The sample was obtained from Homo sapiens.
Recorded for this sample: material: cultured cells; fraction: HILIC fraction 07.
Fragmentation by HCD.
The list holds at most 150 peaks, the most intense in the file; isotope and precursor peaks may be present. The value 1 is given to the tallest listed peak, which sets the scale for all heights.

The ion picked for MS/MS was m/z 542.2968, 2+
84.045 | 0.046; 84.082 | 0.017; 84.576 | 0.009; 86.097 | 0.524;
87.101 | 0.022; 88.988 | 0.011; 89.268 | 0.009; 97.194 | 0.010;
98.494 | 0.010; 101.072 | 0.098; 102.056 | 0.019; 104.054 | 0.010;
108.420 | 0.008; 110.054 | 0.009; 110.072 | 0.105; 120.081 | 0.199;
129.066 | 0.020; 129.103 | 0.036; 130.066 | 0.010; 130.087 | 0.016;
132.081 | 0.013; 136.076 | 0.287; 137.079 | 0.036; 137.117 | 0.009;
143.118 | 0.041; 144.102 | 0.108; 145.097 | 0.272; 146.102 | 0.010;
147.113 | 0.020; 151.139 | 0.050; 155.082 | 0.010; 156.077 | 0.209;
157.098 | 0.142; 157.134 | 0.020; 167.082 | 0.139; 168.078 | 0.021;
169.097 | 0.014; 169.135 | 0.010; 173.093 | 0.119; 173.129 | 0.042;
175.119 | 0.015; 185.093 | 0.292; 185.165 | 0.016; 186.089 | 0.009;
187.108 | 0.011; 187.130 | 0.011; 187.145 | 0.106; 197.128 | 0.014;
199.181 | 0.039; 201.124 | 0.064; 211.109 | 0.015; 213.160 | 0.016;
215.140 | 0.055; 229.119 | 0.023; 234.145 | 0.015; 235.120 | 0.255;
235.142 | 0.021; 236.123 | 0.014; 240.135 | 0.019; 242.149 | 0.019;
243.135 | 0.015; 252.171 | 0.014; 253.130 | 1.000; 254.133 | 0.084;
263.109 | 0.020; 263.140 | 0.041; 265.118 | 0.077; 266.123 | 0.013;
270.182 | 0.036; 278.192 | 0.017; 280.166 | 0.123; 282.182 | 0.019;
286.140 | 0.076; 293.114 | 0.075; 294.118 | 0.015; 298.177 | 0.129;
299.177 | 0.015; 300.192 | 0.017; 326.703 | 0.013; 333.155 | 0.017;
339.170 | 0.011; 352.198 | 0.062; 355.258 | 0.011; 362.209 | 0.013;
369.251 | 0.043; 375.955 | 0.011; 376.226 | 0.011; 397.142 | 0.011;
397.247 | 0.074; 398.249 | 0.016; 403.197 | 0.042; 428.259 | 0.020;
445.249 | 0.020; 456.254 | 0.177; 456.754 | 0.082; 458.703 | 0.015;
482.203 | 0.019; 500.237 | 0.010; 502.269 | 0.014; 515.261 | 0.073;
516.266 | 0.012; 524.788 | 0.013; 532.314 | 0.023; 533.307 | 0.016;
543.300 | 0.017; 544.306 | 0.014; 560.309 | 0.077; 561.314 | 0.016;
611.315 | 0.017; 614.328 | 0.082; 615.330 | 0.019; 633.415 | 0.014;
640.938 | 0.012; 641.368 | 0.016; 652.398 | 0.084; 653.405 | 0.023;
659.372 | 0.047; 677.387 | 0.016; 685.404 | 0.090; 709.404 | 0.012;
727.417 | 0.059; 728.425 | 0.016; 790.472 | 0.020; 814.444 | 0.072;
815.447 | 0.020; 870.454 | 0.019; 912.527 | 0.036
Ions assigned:
* 156.077 = y1 +H
* 253.130 = y2 +P
* 352.198 = y3 +V
* 515.261 = y4 +Y
* 614.328 = y5 +V
* 727.417 = y6 +I
* 814.444 = y7 +S
* 456.254 = y8 2+ +P
* 173.093 = b2 +TA
* 235.120 = y2-H2O
* 155.082 = b2-H2O
* 339.170 = b4-H2O
* 145.097 = a2
* 242.149 = a3
* 157.098 = int. PS-CO
* 167.082 = int. PS-H2O
* 169.097 = int. AP
* 169.135 = int. VP-CO
* 173.129 = int. SI-CO
* 185.093 = int. PS
* 185.165 = int. IV-CO
* 197.128 = int. VP
* 201.124 = int. SI
* 213.160 = int. IV
* 235.142 = int. VY-CO
* 263.140 = int. VY
* 280.166 = int. PSI-H2O
* 282.182 = int. SIV-H2O
* 298.177 = int. PSI
* 300.192 = int. SIV
* 362.209 = int. VYV
* 376.226 = int. IVY
* 397.247 = int. PSIV
* 560.309 = int. PSIVY
* 86.097 = L/I immonium
* 110.072 = H immonium
* 136.076 = Y immonium
* 87.101 = L/I immonium 13C
* 137.079 = Y immonium 13C
* 146.102 = a2 13C
* 236.123 = y2-H2O 13C
* 254.133 = y2 13C
* 299.177 = int. PSI 13C
* 398.249 = int. PSIV 13C
* 456.754 = y8 2+ 13C
* 516.266 = y4 13C
* 561.314 = int. PSIVY 13C
* 615.330 = y5 13C
* 728.425 = y6 13C
* 815.447 = y7 13C
Putative IDs:
#1 TAPSIVYVPH (99%)
Elemental formula: C51H78N12O14
Precursor error: +2.8 ppm
Cleavages seen: 8 of 9
Taxon: Homo sapiens
Neutral mass: 1082.579 Da